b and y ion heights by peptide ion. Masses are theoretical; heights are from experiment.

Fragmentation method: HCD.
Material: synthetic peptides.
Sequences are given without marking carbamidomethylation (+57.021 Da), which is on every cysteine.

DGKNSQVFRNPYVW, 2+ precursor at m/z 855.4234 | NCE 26
205.097;6.0 <y1>
301.151;4.0 <b3>
304.166;11.0 <y2>
415.194;5.0 <b4>
502.226;3.0 <b5>
564.282;10.0 <y4>
573.786;6.0 <b10++>
622.313;7.0 <b11++>
630.284;4.0 <b6>
678.325;4.0 <y5>
703.844;49.0 <b12++>
729.353;7.0 <b7>
753.378;100.0 <b13++>
769.399;3.0 <y12++>
797.910;13.0 <y13++>
834.426;8.0 <y6>
876.421;4.0 <b8>
981.494;12.0 <y7>
1032.522;5.0 <b9>
1080.562;7.0 <y8>
1146.565;13.0 <b10>
1208.621;3.0 <y9>
1295.653;7.0 <y10>
1406.681;3.0 <b12>
1409.696;5.0 <y11>
1505.750;1.0 <b13>

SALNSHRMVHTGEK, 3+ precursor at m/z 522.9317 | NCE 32
147.113;14.0 <y1>
159.076;27.0 <b2>
272.160;5.0 <b3>
276.155;3.0 <y2>
333.177;10.0 <y3>
383.701;3.0 <b7++>
434.225;16.0 <y4>
449.222;3.0 <b8++>
479.250;7.0 <y8++>
547.780;12.0 <y9++>
567.285;7.0 <b10++>
571.283;11.0 <y5>
591.296;24.0 <y10++>
617.809;3.0 <b11++>
646.320;4.0 <b12++>
648.317;76.0 <y11++>
670.352;3.0 <y6>
704.859;100.0 <y12++>
710.841;11.0 <b13++>
740.378;17.0 <y13++>
801.392;3.0 <y7>
996.504;3.0 <b9>

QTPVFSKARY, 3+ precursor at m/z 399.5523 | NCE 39
182.081;7.0 <y1>
230.114;6.0 <b2>
269.161;11.0 <y4++>
312.677;18.0 <y5++>
338.182;14.0 <y2>
386.211;30.0 <y6++>
409.219;96.0 <y3>
435.745;9.0 <y7++>
484.272;5.0 <y8++>
537.314;40.0 <y4>
624.346;100.0 <y5>
771.415;95.0 <y6>
870.483;26.0 <y7>
967.536;1.0 <y8>

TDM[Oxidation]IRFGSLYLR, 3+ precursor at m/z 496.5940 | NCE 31
175.119;13.0 <y1>
217.082;25.0 <b2>
226.137;2.0 <y3++>
282.679;2.0 <y4++>
288.203;11.0 <y2>
317.155;5.0 <b5++>
364.117;7.0 <b3>
451.266;36.0 <y3>
462.716;1.0 <b8++>
506.290;30.0 <y8++>
562.832;59.0 <y9++>
564.350;11.0 <y4>
633.302;3.0 <b5>
636.350;100.0 <y10++>
651.382;9.0 <y5>
693.864;91.0 <y11++>
708.404;8.0 <y6>
855.472;8.0 <y7>
924.424;4.0 <b8>
1037.508;1.0 <b9>

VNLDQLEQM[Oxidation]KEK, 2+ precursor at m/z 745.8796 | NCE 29
147.113;15.0 <y1>
214.119;100.0 <b2>
276.155;12.0 <y2>
327.203;15.0 <b3>
404.250;12.0 <y3>
442.230;18.0 <b4>
525.268;12.0 <y8++>
551.286;13.0 <y4>
570.288;7.0 <b5>
582.782;25.0 <y9++>
639.324;57.0 <y10++>
672.827;2.0 <b11++>
679.344;21.0 <y5>
683.372;7.0 <b6>
696.345;55.0 <y11++>
808.387;39.0 <y6>
812.415;6.0 <b7>
921.471;31.0 <y7>
940.473;2.0 <b8>
1049.530;27.0 <y8>
1164.557;53.0 <y9>
1277.641;24.0 <y10>
1344.646;6.0 <b11>
1391.683;2.0 <y11>

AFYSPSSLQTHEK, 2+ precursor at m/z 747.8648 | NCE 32
147.113;3.0 <y1>
219.113;50.0 <b2>
276.155;5.0 <y2>
382.176;20.0 <b3>
413.214;13.0 <y3>
465.238;3.0 <y8++>
469.208;10.0 <b4>
513.764;52.0 <y9++>
514.262;29.0 <y4>
557.280;21.0 <y10++>
638.812;4.0 <y11++>
642.321;9.0 <y5>
755.405;7.0 <y6>
842.437;14.0 <y7>
929.469;19.0 <y8>
1026.521;100.0 <y9>
1113.553;40.0 <y10>
1276.617;20.0 <y11>

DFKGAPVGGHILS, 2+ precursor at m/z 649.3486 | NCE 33
110.071;32.0 <imm. H>
219.134;6.0 <y2>
263.103;5.0 <b2>
391.198;3.0 <b3>
448.219;24.0 <b4>
469.277;6.0 <y4>
483.743;100.0 <b10++>
518.301;8.0 <y11++>
519.256;23.0 <b5>
526.298;16.0 <y5>
540.285;19.0 <b11++>
583.320;7.0 <y6>
591.835;3.0 <y12++>
596.827;5.0 <b12++>
715.377;2.0 <b7>
779.441;21.0 <y8>
829.420;14.0 <b9>
850.478;3.0 <y9>
907.500;12.0 <y10>
966.479;9.0 <b10>
1035.595;3.0 <y11>
1079.563;1.0 <b11>

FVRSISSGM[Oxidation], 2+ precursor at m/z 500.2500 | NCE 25
166.053;100.0 <y1>
223.075;77.0 <y2>
247.144;9.0 <b2>
310.107;39.0 <y3>
397.139;32.0 <y4>
403.245;13.0 <b3>
417.727;5.0 <b8++>
490.277;5.0 <b4>
510.223;2.0 <y5>
597.255;5.0 <y6>
603.361;65.0 <b5>
690.393;56.0 <b6>
753.356;34.0 <y7>
777.425;57.0 <b7>
834.447;87.0 <b8>
852.424;5.0 <y8>

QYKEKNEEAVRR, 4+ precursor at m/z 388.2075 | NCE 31
166.114;1.0 <y2++>
175.119;21.0 <y1>
215.648;4.0 <y3++>
251.166;29.0 <y4++>
291.823;1.0 <y7+++>
315.688;35.0 <y5++>
331.220;1.0 <y2>
334.521;6.0 <y8+++>
339.184;1.0 <b5++>
377.535;4.0 <y9+++>
380.209;93.0 <y6++>
420.234;19.0 <y10+++>
430.288;1.0 <y3>
437.230;100.0 <y7++>
459.237;3.0 <b11+++>
474.588;13.0 <y11+++>
501.278;22.0 <y8++>
549.267;4.0 <b4>
565.799;24.0 <y9++>
629.847;4.0 <y10++>
630.368;4.0 <y5>